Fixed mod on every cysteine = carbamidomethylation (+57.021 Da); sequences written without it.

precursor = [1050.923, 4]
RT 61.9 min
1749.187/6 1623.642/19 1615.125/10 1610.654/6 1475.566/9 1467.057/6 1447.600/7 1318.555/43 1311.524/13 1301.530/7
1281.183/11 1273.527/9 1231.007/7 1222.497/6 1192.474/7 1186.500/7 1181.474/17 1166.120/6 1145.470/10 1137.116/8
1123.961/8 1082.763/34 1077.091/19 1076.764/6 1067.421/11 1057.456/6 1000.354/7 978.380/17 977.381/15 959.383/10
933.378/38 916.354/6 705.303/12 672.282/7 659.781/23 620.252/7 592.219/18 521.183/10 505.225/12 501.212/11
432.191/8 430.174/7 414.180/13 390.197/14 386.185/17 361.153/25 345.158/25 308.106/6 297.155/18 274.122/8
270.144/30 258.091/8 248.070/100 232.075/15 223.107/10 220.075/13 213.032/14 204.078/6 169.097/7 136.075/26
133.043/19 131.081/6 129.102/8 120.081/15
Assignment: none found

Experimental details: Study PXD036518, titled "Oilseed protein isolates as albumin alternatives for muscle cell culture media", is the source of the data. Recorded for this sample: organism: Glycine max; material: soybean protein isolate; extract: alkaline extraction, acid precipitation, soluble at pH 7.2, ultrafiltration 3 kDa. The digestion used trypsin. Acquired on Orbitrap Exploris 480 with HCD.